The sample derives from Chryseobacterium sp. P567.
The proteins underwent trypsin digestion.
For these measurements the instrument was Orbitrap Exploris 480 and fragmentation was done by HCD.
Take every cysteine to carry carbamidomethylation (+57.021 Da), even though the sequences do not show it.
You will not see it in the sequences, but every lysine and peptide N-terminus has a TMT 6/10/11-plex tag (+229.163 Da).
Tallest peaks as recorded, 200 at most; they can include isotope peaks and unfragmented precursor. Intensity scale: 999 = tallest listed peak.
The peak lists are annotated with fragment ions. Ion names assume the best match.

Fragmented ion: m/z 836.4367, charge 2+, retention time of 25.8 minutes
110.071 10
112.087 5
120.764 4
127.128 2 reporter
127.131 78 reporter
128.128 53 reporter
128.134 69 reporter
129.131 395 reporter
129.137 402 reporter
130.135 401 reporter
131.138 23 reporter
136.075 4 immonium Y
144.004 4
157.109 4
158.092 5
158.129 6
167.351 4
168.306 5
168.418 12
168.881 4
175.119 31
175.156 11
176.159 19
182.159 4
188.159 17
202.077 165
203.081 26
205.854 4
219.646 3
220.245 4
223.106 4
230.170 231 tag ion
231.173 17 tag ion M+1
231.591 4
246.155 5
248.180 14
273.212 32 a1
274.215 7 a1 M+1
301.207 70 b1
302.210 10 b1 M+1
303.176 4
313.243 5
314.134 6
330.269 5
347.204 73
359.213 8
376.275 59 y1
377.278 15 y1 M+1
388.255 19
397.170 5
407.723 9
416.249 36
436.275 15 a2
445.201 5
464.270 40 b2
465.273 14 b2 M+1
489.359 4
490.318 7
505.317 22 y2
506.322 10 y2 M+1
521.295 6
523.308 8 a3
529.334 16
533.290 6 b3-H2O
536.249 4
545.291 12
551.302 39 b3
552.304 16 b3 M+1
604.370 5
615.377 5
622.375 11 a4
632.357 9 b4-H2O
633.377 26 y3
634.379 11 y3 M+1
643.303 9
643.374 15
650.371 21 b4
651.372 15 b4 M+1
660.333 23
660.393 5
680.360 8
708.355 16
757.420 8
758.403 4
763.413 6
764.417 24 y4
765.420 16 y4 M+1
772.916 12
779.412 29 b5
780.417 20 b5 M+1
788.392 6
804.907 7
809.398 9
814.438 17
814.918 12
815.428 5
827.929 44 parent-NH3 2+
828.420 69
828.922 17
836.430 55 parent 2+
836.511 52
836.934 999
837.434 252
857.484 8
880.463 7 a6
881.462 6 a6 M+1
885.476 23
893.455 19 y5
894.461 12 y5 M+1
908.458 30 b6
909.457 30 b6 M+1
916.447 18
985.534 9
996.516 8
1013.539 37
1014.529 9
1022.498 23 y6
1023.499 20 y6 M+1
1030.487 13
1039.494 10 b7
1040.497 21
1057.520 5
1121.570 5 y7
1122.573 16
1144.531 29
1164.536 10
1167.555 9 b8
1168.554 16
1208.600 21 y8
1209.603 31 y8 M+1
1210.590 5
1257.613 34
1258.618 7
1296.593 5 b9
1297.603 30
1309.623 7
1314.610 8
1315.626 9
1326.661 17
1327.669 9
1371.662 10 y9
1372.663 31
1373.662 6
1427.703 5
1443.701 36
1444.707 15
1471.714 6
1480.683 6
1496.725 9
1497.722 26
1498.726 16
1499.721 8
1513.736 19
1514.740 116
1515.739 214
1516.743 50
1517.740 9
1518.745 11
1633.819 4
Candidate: AYSVEEMQEK (prob. 99%)
Theoretical neutral mass: 1670.8591 Da | Intensity explained: 45% | Bonds covered: 9 of 9 | Source protein: Uncharacterized protein (EU348_16240, A0A411DQI2) | Residues: 113-122 | Neutral mass: 1670.859 Da